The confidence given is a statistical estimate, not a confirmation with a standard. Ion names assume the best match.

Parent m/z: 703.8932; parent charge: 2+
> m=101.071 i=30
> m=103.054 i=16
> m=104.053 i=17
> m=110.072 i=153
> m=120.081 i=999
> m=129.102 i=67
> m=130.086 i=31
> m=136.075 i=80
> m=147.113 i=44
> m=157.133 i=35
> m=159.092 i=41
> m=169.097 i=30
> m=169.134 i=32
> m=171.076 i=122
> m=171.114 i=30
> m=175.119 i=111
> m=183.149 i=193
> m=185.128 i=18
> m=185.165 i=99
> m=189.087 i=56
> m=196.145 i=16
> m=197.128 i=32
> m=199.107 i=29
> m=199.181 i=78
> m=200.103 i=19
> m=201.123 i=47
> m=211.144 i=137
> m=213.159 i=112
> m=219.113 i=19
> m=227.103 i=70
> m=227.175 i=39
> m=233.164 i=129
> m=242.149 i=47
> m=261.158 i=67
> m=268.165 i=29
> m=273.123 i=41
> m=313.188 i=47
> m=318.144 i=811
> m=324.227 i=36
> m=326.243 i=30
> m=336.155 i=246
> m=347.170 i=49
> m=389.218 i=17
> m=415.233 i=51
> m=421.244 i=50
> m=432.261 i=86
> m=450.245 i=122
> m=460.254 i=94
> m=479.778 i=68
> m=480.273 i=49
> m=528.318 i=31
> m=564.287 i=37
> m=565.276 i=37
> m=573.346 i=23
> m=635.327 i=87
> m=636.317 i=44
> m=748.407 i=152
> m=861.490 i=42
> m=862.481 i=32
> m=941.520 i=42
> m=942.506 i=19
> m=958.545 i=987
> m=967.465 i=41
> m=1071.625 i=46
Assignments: 175.119 -> y1 +R; 450.245 -> y4 +GFA; 564.287 -> y5 +N; 635.327 -> y6 +A; 748.407 -> y7 +L; 861.490 -> y8 +I; 958.545 -> y9 +P; 479.778 -> y9^2; 1071.625 -> y10 +I; 189.087 -> b2 +ST; 336.155 -> b3 +F; 941.520 -> y9-NH3; 171.076 -> b2-H2O; 318.144 -> b3-H2O; 157.133 -> internal LA-CO; 183.149 -> internal IP-CO; 185.128 -> internal LA; 199.181 -> internal IL-CO; 211.144 -> internal IP; 219.113 -> internal FA; 227.175 -> internal IL; 233.164 -> internal FI-CO; 261.158 -> internal FI; 324.227 -> internal IPI; 120.081 -> imm F
Candidate peptides:
1. STFIPILANGFAR (confidence 99%)
Mods: none
Molecular formula: C66H103N17O17
Share of listed intensity explained: 72%
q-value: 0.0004
Precursor neutral mass: 1405.772 Da
Residues whose order the peaks leave open: S1-T2, G10-A12

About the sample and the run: The protease here was trypsin. The instrument in this experiment was Q Exactive.